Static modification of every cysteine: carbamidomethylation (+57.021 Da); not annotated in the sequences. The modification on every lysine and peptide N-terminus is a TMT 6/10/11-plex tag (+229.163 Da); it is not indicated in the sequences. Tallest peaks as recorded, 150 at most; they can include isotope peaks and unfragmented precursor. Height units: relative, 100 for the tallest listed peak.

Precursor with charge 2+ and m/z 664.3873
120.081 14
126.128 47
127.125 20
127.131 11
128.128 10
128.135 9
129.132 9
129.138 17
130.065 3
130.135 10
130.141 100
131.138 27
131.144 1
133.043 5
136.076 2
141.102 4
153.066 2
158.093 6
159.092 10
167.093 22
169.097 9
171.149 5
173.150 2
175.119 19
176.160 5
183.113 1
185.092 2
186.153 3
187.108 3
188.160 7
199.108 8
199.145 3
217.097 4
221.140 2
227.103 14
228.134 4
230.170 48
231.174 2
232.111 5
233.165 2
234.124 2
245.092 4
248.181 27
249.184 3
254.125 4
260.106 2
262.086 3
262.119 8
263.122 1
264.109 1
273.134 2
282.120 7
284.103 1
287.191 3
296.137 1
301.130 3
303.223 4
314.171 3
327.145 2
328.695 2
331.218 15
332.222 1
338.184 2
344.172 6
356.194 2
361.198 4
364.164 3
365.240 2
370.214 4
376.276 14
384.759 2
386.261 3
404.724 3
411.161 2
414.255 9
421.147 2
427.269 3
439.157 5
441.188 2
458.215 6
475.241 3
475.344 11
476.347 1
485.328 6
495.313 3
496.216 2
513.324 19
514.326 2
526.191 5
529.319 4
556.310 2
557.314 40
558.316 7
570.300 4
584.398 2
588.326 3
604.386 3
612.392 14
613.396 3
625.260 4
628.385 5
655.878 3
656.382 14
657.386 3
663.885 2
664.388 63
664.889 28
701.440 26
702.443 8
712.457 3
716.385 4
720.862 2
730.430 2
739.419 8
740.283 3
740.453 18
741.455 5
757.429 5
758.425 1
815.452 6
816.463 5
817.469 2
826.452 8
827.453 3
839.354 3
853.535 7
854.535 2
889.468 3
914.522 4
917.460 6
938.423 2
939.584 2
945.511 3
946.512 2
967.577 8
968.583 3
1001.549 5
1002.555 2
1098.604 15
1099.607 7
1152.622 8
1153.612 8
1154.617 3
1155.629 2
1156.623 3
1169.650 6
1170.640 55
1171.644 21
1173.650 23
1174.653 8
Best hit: PSVVQLNWR
Match probability: 99%
Alternative assignments: none
Monoisotopic mass: 1326.7611 Da
Cleavages seen: 8 of 8
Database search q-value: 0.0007
From protein: Olfactomedin-4 (OLFM4, Q6UX06)
Protein positions: 257-265
Organism: Homo sapiens
Order not fixed by the main ion series: none
Peak assignments: 175.119 [y1], 361.198 [y2], 475.241 [y3], 588.326 [y4], 716.385 [y5], 815.452 [y6], 914.522 [y7], 1001.549 [y8], 414.255 [b2], 513.324 [b3], 612.392 [b4], 740.453 [b5], 853.535 [b6], 967.577 [b7], 158.093 [y1-NH3], 344.172 [y2-NH3], 458.215 [y3-NH3], 495.313 [b3-H2O], 386.261 [a2], 485.328 [a3], 584.398 [a4], 712.457 [a5], 939.584 [a7], 655.878 [prec-NH3(2+)], 664.388 [prec(2+)], 356.194 [int(QLN)], 159.092 [imm(W)], 230.170 [cleaved tag], 126.128 [reporter ion], 127.125 [reporter ion], 127.131 [reporter ion], 128.128 [reporter ion], 128.135 [reporter ion], 129.132 [reporter ion], 129.138 [reporter ion], 130.135 [reporter ion], 130.141 [reporter ion], 131.138 [reporter ion], 131.144 [reporter ion], 231.174 [cleaved tag iso1], 514.326 [b3 iso1], 613.396 [b4 iso1], 664.889 [prec(2+) iso1], 741.455 [b5 iso1], 854.535 [b6 iso1], 968.583 [b7 iso1], 1002.555 [y8 iso1]

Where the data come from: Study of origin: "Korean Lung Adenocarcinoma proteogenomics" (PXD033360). The sample analysed here came from Homo sapiens. Sample details: material: lung tissue; clinical group: never-smoker lung adenocarcinoma without EGFR or ALK alteration; extract: tryptic peptides, high-pH reversed-phase fraction, global proteome; fraction: 18. enzyme=trypsin. Instrument = Q Exactive; fragmentation = HCD.